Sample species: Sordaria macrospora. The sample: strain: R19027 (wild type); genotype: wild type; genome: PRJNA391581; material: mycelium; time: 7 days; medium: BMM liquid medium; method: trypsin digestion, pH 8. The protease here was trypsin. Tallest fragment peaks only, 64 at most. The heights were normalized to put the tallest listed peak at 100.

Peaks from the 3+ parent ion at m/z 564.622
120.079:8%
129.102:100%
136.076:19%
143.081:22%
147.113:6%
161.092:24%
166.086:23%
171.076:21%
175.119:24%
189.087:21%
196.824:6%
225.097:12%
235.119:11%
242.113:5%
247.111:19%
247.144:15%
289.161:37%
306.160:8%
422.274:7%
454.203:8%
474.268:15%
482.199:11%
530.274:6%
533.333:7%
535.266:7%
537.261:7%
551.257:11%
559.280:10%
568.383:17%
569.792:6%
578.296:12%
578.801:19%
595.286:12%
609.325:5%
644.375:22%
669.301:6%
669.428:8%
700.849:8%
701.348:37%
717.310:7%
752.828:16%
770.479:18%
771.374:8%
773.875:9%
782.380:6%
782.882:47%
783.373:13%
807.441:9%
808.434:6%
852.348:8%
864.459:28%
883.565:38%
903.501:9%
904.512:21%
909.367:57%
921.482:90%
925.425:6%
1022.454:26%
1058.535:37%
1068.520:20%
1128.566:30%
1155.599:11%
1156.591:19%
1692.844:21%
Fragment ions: y9 = 921.482; y10 = 1058.535; y8 = 864.459; y1 = 175.119; y6 = 644.375; immonium Y = 136.076; y4 = 474.268; y11++ = 578.296; y11 = 1155.599; y7 = 807.441; y15-NH3++ = 773.875; y14++ = 700.849; b7 = 771.374; b5 = 537.261; y11-NH3++ = 569.792; y15++ = 782.380
Match: KYGTSPHGGYGLGLER - 99%
PTMs: none | Molecular formula: C75H114N22O23 | Calculated monoisotopic mass: 1690.8427 Da | Cleavages seen: 10 of 15 | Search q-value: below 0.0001 | Neutral mass: 1690.844 Da
Likely also present: VM(+15.99)LTTPPVKK/2 at m/z 565.34, with y1 = 147.113; b2 = 247.111; y5 = 568.383; y6 = 669.428; y7 = 770.479; y8 = 883.565